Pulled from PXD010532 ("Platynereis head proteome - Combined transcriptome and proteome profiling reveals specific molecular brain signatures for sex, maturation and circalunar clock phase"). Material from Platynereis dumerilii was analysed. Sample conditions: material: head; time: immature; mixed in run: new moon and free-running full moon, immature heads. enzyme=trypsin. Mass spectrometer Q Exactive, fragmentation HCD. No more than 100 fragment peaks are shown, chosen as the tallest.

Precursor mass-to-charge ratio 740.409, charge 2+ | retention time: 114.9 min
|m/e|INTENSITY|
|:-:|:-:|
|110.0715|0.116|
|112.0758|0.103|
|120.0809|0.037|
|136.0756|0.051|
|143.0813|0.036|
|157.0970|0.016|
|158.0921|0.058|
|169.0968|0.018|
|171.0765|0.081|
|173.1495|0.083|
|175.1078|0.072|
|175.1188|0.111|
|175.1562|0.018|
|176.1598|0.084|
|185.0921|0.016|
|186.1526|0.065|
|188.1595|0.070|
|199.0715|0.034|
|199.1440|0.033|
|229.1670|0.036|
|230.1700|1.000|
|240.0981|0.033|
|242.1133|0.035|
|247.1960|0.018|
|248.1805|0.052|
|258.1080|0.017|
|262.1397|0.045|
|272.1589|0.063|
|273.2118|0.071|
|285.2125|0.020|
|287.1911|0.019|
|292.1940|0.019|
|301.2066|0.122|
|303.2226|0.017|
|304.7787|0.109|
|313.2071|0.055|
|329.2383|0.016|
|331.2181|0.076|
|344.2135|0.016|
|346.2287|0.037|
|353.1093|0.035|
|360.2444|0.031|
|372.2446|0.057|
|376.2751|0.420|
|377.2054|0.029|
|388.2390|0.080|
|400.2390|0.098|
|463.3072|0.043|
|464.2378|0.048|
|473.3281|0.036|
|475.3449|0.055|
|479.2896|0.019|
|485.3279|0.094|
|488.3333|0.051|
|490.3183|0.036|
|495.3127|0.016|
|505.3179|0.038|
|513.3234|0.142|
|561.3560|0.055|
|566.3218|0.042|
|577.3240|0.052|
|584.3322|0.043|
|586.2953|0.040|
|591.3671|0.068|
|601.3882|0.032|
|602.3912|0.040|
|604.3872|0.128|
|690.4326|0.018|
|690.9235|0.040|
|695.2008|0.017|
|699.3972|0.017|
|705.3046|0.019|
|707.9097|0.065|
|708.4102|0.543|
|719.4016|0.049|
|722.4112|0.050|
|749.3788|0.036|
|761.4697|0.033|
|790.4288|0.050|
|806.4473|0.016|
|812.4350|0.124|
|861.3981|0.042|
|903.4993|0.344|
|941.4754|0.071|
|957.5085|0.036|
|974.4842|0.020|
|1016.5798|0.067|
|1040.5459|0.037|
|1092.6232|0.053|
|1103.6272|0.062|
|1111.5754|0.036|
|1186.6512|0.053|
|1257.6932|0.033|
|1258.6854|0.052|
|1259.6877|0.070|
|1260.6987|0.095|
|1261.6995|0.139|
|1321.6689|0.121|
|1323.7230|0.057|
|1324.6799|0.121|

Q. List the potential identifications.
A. [+229.1629]-M[+15.9949]SLPSDEVK[+229.1629], 0.99

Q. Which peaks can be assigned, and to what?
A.
230.1700 tag ion
708.4102 prec-CH4SO²⁺
376.2751 y1
903.4993 y6
513.3234 b3-CH4SO
604.3872 y3
812.4350 b6-CH4SO
400.2390 b2-CH4SO
941.4754 b7-CH4SO
1016.5798 y7
475.3449 y2
577.3240 b3
464.2378 b2
1040.5459 b8-CH4SO
377.2054 b1
806.4473 y5

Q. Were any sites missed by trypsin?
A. None present.

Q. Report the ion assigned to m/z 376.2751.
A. It is y1 at m/z 376.2751: the last residue (K), charge 1+.